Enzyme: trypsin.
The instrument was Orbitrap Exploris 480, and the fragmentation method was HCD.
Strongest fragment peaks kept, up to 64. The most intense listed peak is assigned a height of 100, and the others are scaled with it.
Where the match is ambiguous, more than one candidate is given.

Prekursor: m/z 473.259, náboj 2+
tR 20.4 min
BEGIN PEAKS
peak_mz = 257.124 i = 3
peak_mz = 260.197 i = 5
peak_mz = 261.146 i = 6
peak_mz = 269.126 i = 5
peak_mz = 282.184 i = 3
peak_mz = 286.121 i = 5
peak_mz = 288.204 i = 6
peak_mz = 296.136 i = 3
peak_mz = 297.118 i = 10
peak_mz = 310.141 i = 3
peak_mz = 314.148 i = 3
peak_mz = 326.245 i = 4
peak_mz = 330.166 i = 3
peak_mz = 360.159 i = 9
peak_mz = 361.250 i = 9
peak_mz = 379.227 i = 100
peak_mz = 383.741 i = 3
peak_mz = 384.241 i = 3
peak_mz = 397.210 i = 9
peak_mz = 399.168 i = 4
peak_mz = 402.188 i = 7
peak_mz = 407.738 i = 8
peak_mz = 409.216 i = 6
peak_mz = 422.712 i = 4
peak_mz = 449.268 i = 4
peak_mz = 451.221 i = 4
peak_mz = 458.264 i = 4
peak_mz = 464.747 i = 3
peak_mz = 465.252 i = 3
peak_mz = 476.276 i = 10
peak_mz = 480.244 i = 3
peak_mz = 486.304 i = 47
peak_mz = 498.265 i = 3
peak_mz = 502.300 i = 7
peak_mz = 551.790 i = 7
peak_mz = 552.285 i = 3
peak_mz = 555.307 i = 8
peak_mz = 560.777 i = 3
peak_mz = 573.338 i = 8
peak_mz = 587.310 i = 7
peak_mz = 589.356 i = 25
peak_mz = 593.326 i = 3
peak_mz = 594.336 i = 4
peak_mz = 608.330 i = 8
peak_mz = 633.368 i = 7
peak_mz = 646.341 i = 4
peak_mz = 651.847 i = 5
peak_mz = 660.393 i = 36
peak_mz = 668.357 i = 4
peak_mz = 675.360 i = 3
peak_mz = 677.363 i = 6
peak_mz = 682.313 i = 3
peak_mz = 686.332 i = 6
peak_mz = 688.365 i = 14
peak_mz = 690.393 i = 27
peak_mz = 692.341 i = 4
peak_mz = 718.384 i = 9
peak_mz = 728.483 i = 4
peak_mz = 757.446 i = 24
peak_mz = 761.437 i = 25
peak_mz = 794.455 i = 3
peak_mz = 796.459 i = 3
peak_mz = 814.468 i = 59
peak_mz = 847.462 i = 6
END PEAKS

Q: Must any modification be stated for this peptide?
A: No modification to report.

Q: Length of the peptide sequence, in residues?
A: A total of 9 residues.

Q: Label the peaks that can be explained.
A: 379.227 -> y7(2+), 814.468 -> y8, 660.393 -> y6, 589.356 -> y5, 757.446 -> y7, 476.276 -> y4, 397.210 -> int(PALD), 407.738 -> y8(2+), 286.121 -> b3, 260.197 -> y2, 458.264 -> y4-18, 330.166 -> int(LDT), 465.252 -> prec-17(2+)+i, 464.747 -> prec-17(2+), 796.459 -> y8-18

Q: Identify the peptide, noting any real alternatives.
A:
#1 MGPALDTLK: 0.99

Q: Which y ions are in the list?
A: y2, y4, y5, y6, y7 and y8.

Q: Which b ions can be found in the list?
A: b3.

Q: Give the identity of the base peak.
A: The ion at m/z 379.227 is y7(2+), corresponding to the last 7 residues (PALDTLK), charge 2+.